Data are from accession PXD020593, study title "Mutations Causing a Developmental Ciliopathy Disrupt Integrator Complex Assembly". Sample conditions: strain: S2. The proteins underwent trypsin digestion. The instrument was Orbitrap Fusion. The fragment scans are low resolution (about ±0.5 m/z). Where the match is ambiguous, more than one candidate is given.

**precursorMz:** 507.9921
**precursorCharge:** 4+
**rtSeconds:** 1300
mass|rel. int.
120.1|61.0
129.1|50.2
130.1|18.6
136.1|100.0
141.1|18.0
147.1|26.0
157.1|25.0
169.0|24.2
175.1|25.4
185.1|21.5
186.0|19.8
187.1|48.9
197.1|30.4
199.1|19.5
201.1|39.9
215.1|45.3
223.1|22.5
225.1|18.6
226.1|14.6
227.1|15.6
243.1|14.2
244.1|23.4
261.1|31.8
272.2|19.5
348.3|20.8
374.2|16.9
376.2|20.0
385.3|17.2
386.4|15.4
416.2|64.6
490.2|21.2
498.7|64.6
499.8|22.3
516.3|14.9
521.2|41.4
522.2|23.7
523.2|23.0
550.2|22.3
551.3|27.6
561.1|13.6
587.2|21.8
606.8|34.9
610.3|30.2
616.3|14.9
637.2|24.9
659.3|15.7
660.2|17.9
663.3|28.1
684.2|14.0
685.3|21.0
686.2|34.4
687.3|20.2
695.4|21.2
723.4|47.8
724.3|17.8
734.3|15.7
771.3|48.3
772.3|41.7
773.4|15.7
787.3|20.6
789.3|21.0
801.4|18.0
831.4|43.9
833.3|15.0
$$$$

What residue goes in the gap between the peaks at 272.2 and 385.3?
The match is leucine or isoleucine (L/I): gap 113.1, residue mass 113.1.

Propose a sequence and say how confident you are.
1) KDVFFYQADDDHYIPR - 0.99

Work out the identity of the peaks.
{"175.1": "y1", "272.2": "y2", "385.3": "y3", "685.3": "y5", "551.3": "y9++", "244.1": "b2", "490.2": "b4", "637.2": "b5", "157.1": "y1-H2O", "227.1": "b2-NH3", "120.1": "imm(F)", "136.1": "imm(Y)"}

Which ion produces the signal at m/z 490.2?
It is b4 at m/z 490.2: the first 4 residues (KDVF), charge 1+.

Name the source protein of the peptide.
Tubulin gamma-1 chain (gammaTub23C, P23257, Drosophila melanogaster), residues 48 to 63.